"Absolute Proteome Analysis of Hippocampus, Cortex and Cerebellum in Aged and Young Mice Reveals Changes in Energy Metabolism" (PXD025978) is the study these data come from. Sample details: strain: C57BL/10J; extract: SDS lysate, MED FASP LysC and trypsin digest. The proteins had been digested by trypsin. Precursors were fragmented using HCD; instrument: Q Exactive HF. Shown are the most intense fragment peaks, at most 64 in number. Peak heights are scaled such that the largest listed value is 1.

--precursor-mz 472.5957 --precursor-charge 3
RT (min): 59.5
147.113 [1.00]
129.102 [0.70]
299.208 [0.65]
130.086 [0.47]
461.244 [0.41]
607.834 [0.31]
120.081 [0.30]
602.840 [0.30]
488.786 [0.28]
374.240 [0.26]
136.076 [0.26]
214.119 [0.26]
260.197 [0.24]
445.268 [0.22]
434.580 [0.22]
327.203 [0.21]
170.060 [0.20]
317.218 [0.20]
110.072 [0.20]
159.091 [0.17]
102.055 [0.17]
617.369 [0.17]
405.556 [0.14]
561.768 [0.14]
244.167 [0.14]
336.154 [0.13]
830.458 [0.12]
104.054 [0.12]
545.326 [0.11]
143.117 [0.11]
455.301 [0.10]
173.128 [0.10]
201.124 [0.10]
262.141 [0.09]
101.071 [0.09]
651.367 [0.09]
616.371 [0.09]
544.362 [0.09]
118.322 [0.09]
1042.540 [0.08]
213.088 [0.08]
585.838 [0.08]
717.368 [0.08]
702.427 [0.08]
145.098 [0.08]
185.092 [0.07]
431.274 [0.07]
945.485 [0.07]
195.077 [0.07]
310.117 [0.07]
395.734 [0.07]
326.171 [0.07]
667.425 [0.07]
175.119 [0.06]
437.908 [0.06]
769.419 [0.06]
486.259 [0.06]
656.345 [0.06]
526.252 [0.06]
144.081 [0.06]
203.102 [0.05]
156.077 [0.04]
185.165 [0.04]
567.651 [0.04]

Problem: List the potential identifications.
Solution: NPDLSVRATMAIK [secure]

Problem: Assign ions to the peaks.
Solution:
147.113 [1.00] y(1)
129.102 [0.70] y(1)-H2O
299.208 [0.65] ?
130.086 [0.47] y(1)-NH3
461.244 [0.41] ?
607.834 [0.31] ?
120.081 [0.30] ?
602.840 [0.30] y(11)++
488.786 [0.28] y(9)++
374.240 [0.26] ?
136.076 [0.26] ?
214.119 [0.26] ?
260.197 [0.24] y(2)
445.268 [0.22] y(8)++
434.580 [0.22] y(12)+++
327.203 [0.21] ?
170.060 [0.20] ?
317.218 [0.20] ?
110.072 [0.20] ?
159.091 [0.17] ?
102.055 [0.17] ?
617.369 [0.17] ?
405.556 [0.14] ?
561.768 [0.14] ?
244.167 [0.14] ?
336.154 [0.13] ?
830.458 [0.12] ?
104.054 [0.12] immonium M
545.326 [0.11] y(10)++
143.117 [0.11] ?
455.301 [0.10] ?
173.128 [0.10] ?
201.124 [0.10] ?
262.141 [0.09] ?
101.071 [0.09] ?
651.367 [0.09] y(12)++
616.371 [0.09] ?
544.362 [0.09] ?
118.322 [0.09] ?
1042.540 [0.08] ?
213.088 [0.08] ?
585.838 [0.08] ?
717.368 [0.08] ?
702.427 [0.08] ?
145.098 [0.08] ?
185.092 [0.07] ?
431.274 [0.07] ?
945.485 [0.07] ?
195.077 [0.07] b(2)-NH3
310.117 [0.07] ?
395.734 [0.07] y(7)++
326.171 [0.07] int PDL
667.425 [0.07] ?
175.119 [0.06] ?
437.908 [0.06] ?
769.419 [0.06] ?
486.259 [0.06] ?
656.345 [0.06] ?
526.252 [0.06] ?
144.081 [0.06] ?
203.102 [0.05] ?
156.077 [0.04] ?
185.165 [0.04] ?
567.651 [0.04] ?